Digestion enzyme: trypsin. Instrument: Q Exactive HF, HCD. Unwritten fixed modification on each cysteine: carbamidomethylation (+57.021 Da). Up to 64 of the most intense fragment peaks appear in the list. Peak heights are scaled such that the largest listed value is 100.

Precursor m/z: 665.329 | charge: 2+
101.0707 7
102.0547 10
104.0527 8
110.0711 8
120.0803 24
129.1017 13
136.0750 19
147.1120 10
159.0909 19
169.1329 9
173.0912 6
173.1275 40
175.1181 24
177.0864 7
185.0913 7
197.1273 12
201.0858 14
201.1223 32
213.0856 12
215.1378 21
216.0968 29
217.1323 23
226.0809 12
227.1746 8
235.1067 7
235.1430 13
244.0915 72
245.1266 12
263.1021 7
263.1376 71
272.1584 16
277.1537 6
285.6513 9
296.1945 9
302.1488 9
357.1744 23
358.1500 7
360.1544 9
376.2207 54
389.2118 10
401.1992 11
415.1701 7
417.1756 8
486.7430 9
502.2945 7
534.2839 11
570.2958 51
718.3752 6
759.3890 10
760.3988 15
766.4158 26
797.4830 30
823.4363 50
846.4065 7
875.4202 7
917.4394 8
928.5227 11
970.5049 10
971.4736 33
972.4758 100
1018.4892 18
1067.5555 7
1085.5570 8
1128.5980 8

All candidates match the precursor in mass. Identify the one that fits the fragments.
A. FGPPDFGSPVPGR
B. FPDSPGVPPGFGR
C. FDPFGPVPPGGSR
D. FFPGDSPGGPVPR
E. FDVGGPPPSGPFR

C

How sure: firm, 99%
Interpreted peaks: immonium F = 120.0803, y1 = 175.1181, a2 = 235.1067, b2 = 263.1021, y6²⁺ = 285.6513, int. PFG = 302.1488, b3 = 360.1544, int. DPFG = 417.1756, y11²⁺ = 534.2839, y6 = 570.2958, y8 = 766.4158, y9 = 823.4363, y10 = 970.5049, y11 = 1067.5555